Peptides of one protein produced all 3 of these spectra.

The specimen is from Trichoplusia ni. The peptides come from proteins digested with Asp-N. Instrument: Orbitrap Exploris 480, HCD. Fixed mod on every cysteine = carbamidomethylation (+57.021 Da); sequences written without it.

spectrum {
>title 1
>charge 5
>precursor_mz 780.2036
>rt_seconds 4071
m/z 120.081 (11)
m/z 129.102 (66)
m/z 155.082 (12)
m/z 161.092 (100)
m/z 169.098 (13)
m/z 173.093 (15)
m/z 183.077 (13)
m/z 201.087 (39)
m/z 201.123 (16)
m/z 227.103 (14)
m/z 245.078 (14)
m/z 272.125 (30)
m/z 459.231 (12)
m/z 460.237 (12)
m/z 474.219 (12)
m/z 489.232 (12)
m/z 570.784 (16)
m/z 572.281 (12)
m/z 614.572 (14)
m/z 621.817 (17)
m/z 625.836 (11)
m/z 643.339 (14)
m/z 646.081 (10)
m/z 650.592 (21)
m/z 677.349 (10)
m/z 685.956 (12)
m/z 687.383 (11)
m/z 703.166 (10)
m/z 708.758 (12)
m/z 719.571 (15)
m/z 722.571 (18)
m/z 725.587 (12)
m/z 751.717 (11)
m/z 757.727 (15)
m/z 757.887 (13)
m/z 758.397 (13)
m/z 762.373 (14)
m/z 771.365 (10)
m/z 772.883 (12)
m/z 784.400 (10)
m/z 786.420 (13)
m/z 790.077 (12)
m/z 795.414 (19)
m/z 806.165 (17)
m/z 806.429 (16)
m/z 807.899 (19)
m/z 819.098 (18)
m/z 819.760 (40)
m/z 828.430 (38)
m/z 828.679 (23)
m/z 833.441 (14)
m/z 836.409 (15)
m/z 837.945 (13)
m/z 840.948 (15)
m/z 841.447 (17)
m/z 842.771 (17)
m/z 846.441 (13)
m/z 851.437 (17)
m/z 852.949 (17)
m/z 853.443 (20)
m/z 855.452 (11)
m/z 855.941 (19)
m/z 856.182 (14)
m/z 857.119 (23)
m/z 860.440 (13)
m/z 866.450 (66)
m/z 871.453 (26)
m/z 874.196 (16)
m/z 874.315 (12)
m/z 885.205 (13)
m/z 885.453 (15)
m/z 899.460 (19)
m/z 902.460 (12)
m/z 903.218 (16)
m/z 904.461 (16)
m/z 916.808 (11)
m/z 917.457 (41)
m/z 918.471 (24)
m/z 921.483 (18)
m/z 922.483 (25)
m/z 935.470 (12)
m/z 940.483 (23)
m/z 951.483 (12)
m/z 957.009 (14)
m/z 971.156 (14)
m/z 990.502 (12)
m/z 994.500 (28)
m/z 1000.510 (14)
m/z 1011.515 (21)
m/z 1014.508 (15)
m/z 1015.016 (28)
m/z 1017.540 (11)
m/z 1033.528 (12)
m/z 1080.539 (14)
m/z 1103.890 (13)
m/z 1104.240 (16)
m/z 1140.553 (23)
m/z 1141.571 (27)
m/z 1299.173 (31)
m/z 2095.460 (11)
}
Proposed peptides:
#1 DEKTESKVPEVATEAKVADDKLAAAPASEKEAVQAEAA	highly likely, 90%
Assigned peaks: y2 161.092, b2 245.078, y3-18 272.125, b8^2 459.231, b4 474.219, y5 489.232, b10^2 572.281, b11^2 621.817, y14-18^2 677.349, b21^3 757.727, y8-17 771.365, b22^3 795.414, b15^2 807.899, b23^3 819.098, y25^3 828.430, b24^3 842.771, b25^3 866.450, b8-18 899.460, b8 917.457, b17^2 921.483, b27^3 922.483, y19^2 935.470, b28^3 951.483, b18^2 957.009, b29^3 994.500, b9 1014.508, b32^3 1103.890, b25^2 1299.173

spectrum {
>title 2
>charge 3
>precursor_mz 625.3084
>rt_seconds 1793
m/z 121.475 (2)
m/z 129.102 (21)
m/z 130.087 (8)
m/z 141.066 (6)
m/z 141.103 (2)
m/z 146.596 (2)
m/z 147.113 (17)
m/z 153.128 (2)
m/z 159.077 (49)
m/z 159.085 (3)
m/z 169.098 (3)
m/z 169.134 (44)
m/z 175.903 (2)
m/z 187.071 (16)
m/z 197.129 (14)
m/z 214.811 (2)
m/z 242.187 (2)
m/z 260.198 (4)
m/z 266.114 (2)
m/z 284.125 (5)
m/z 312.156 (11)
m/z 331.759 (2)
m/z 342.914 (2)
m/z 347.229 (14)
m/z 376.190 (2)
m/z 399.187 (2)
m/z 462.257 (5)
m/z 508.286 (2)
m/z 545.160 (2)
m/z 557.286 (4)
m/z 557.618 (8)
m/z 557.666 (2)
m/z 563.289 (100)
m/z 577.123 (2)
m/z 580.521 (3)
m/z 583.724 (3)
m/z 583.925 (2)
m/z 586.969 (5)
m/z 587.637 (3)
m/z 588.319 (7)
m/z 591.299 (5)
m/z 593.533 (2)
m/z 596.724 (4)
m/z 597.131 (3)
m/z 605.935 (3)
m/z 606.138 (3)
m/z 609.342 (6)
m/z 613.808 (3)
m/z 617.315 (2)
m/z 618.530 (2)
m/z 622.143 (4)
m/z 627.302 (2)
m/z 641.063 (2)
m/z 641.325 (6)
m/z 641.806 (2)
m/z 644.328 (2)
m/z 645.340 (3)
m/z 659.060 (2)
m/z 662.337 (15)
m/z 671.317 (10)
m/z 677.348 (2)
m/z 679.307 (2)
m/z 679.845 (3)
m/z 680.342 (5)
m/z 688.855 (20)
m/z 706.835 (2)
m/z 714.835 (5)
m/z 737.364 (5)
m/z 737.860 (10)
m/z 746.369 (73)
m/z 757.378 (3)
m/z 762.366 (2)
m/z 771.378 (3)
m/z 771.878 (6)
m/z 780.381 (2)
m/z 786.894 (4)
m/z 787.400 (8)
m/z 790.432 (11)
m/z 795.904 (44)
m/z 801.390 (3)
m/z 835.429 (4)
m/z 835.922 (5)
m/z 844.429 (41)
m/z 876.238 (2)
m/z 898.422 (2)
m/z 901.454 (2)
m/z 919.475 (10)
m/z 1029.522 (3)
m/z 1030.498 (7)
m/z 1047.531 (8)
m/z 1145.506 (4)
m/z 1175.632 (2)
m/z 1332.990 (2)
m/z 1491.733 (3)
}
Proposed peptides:
#1 DAPVDSNKQEKAEDSLK	almost certain, 99%
Assigned peaks: y1-18 129.102, y1-17 130.087, int(AP-28) 141.103, y1 147.113, a2 159.077, int(AP) 169.098, int(PV-28) 169.134, b2 187.071, int(PV) 197.129, y2-18 242.187, y2 260.198, b3-18 266.114, b3 284.125, int(PVD) 312.156, y3 347.229, int(PVDS) 399.187, y4 462.257, y15^3 563.289, y16^3 586.969, y10^2 588.319, y5 591.299, int(PVDSNK) 641.325, y6-18 644.328, y11^2 645.340, y6 662.337, y12-18^2 679.845, y12-17^2 680.342, y12^2 688.855, b13^2 706.835, y13-18^2 737.364, y13-17^2 737.860, y13^2 746.369, y14-18^2 786.894, y7 790.432, y14^2 795.904, y15-18^2 835.429, y15-17^2 835.922, y15^2 844.429, y8 919.475, y9-18 1029.522, y9-17 1030.498, y9 1047.531, y10 1175.632, y13 1491.733

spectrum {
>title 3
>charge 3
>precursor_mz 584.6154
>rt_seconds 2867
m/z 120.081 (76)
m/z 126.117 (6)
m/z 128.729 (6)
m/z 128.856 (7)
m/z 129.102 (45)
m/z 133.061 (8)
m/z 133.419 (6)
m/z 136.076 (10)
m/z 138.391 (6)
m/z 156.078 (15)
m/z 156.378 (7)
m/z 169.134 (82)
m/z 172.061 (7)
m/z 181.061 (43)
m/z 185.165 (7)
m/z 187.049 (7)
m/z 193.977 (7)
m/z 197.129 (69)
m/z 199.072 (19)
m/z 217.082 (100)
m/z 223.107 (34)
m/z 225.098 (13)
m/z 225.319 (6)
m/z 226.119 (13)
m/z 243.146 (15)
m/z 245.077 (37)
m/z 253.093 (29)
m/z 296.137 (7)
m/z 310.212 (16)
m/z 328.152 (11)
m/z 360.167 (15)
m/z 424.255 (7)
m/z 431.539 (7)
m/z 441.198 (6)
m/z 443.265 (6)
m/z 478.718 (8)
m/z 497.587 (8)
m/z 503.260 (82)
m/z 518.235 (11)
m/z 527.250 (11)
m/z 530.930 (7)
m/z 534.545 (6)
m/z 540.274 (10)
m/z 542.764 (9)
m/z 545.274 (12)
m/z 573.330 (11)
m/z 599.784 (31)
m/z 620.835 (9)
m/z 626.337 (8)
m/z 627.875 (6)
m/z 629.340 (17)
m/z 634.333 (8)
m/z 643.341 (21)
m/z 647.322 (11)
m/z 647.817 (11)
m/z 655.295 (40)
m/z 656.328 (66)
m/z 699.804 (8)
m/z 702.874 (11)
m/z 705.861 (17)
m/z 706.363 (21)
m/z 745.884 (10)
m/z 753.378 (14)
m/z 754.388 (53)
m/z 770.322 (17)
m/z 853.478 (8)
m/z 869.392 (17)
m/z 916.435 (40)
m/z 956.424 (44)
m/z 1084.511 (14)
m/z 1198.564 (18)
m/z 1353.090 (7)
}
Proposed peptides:
#1 DEPVINKSVDHGTHFG	almost certain, 99%
Assigned peaks: imm. F 120.081, int(PV-28) 169.134, int(PV) 197.129, a2 217.082, y2 223.107, int(DH-28) 225.098, int(NK) 243.146, b2 245.077, int(DH) 253.093, int(HGT) 296.137, int(PVI) 310.212, y6^2 328.152, y3 360.167, int(PVIN) 424.255, b4 441.198, int(INKS) 443.265, y9^2 478.718, y14^3 503.260, y5 518.235, b10-18^2 540.274, y10^2 542.764, y11^2 599.784, y12-18^2 647.322, y12-17^2 647.817, y6 655.295, y12^2 656.328, y13^2 705.861, y13^2 M+1 706.363, y14^2 754.388, y7 770.322, y8 869.392, y9 956.424, y10 1084.511, y11 1198.564

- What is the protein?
  BAG domain-containing protein Samui isoform X1 (LOC113494748, A0A7E5VL35).

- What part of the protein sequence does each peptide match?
  DEPVINKSVDHGTHFG (221-236), DEKTESKVPEVATEAKVADDKLAAAPASEKEAVQAEAA (534-571), DAPVDSNKQEKAEDSLK (614-630).

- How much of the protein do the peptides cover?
  Coverage: 71 of 661 residues, 11%.